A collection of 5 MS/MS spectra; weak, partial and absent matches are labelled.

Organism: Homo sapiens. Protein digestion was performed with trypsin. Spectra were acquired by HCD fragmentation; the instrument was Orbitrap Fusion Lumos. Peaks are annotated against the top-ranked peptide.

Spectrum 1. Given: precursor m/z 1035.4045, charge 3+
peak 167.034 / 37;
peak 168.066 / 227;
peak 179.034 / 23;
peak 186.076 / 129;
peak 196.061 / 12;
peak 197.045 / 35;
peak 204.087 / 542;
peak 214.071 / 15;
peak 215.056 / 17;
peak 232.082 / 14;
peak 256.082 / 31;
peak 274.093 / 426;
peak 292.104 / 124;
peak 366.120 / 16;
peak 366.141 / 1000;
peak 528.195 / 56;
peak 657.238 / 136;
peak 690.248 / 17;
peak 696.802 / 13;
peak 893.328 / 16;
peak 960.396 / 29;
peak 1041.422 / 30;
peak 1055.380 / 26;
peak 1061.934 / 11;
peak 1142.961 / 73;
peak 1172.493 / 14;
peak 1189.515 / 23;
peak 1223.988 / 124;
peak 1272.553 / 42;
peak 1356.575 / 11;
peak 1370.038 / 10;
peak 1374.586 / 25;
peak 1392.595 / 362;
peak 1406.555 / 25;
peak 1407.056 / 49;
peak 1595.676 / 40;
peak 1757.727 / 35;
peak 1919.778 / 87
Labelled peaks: no ion series assigned
Match: unassigned

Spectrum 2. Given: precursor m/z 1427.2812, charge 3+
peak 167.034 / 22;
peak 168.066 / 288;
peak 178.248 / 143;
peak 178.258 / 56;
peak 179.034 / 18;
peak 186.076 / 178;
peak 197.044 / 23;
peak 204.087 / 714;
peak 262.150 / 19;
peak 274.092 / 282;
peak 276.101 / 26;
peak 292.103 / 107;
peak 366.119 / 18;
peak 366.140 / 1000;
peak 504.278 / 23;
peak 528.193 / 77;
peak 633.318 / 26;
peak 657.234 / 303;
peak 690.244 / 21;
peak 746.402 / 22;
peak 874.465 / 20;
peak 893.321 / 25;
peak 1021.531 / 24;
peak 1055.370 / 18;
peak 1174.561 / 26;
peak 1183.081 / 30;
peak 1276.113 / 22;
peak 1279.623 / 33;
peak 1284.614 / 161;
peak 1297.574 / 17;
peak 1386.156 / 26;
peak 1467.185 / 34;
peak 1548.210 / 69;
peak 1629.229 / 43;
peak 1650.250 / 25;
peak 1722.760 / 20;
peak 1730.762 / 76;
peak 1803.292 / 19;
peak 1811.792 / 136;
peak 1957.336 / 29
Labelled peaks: 262.150 [y2 +SR] | 504.278 [y4 +EI] | 633.318 [y5 +E] | 746.402 [y6 +L] | 874.465 [y7 +Q] | 1021.531 [y8 +F] | 1279.623 [y11 +GSN] | 168.066 [HexNAc-2H2O] | 186.076 [HexNAc-H2O] | 204.087 [HexNAc] | 274.092 [NeuAc-H2O] | 292.103 [NeuAc] | 366.140 [HexHexNAc] | 528.193 [Hex2HexNAc] | 657.234 [HexHexNAcNeuAc] | 1183.081 [Y0^2] | 1284.614 [Y1^2] | 1386.156 [Y2^2] | 1467.185 [Y3^2] | 1548.210 [Y4^2] | 1629.229 [Y5^2]
Match: AALAAFNAQNN[Glycan:HexNAc4Hex5NeuAc1]GSNFQLEEISR via the M+1 peak (90%)
Modified residues: an N-glycan of composition HexNAc4Hex5NeuAc1 on N11; Matched intensity: 82%; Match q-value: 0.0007

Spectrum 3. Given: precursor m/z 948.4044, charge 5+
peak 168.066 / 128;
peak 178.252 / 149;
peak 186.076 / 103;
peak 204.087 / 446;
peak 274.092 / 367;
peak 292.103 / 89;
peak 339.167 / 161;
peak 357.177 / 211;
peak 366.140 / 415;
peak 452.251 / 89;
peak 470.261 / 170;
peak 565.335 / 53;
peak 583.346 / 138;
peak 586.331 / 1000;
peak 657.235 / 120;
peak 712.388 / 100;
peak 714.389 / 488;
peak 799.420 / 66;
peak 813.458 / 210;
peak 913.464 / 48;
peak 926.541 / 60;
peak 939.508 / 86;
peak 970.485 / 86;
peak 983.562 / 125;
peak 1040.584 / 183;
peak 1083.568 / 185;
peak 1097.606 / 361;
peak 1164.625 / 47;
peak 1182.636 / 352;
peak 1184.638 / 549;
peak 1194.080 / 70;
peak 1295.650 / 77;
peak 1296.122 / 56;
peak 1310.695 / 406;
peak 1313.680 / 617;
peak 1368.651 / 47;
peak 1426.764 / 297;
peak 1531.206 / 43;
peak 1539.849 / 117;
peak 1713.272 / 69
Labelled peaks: no ion series assigned
Match: no confident match

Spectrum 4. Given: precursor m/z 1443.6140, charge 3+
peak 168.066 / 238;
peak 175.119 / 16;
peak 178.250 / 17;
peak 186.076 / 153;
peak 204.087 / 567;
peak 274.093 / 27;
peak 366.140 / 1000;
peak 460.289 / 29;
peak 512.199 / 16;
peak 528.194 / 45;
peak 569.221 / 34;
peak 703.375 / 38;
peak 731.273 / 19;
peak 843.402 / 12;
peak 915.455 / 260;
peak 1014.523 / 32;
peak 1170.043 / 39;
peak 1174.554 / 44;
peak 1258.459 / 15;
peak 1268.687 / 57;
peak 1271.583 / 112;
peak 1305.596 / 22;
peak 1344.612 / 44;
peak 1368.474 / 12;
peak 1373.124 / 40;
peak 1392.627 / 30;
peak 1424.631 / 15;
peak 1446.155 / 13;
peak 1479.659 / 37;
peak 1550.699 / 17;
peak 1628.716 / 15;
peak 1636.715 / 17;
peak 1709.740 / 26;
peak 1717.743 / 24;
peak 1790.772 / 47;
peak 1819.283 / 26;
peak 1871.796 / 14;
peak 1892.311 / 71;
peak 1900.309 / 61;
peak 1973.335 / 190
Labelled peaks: 175.119 [y1 +R] | 460.289 [y4 +TAI] | 703.375 [y6 +QD] | 915.455 [y8 +PD] | 1014.523 [y9 +V] | 1174.554 [y10 +C[Carbamidomethyl]] | 1305.596 [y11 +M] | 1392.627 [y12 +S] | 1479.659 [y13 +S] | 1550.699 [y14 +A] | 1424.631 [b13] | 1636.715 [b15 +PD] | 843.402 [b8-NH3] | 168.066 [HexNAc-2H2O] | 186.076 [HexNAc-H2O] | 204.087 [HexNAc] | 366.140 [HexHexNAc] | 528.194 [Hex2HexNAc] | 1170.043 [Y0^2] | 1271.583 [Y1^2] | 1373.124 [Y2^2]
Match: GLTFQQNASSMC[Carbamidomethyl]VPDQDTAIR, glycosylated (about 1988 Da of glycan, composition uncertain), taking the precursor as the M+2 isotope peak (90%)

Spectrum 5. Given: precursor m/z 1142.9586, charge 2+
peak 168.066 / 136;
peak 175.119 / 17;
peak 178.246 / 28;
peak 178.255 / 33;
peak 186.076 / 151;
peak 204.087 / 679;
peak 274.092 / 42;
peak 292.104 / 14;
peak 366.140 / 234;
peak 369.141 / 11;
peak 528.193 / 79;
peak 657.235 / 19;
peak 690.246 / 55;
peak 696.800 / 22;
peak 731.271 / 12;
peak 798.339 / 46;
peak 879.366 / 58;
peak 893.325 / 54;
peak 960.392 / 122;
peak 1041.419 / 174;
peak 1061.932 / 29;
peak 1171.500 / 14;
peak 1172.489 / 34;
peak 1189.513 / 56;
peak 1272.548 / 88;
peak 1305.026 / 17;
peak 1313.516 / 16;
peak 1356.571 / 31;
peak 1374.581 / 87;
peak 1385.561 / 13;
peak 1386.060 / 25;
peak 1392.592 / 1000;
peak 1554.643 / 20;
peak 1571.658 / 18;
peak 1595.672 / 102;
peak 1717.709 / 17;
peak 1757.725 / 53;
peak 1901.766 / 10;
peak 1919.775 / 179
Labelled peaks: no ion series assigned
Match: unassigned